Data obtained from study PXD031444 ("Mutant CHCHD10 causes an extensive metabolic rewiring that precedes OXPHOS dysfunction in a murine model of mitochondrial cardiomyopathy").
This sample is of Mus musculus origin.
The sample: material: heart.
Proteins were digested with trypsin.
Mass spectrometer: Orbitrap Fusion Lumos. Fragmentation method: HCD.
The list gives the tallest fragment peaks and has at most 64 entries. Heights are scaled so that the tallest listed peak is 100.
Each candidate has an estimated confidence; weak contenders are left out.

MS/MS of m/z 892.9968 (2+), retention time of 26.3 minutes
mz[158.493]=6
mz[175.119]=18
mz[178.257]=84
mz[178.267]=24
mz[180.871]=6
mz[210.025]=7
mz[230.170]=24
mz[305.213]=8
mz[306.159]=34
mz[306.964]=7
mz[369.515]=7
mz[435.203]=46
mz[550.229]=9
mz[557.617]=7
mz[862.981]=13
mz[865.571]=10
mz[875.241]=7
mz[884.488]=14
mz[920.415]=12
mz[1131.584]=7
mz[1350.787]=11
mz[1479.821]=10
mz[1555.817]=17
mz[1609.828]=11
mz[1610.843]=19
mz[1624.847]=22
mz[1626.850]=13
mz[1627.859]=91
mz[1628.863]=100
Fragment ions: [(175.119, "y1"), (306.159, "y2"), (435.203, "y3"), (550.229, "y4"), (920.415, "y7"), (865.571, "b2"), (1350.787, "b6"), (1479.821, "b7"), (884.488, "p-NH3++"), (305.213, "intact tag")]
Sequence: (+304.21)-QK(+304.21)LQEDEMR [99%]
Modifications: a TMTpro tag on the N-terminus and a TMTpro tag on K2
Molecular formula: C63[13C]14H131N17[15N]4O24S
Calculated mass: 1783.9748 Da
Precursor mass error: +2.4 ppm
Cleavages seen: 5 of 8
Protein: UBX domain-containing protein 1 (Ubxn1, Q922Y1)
Precursor neutral mass: 1783.979 Da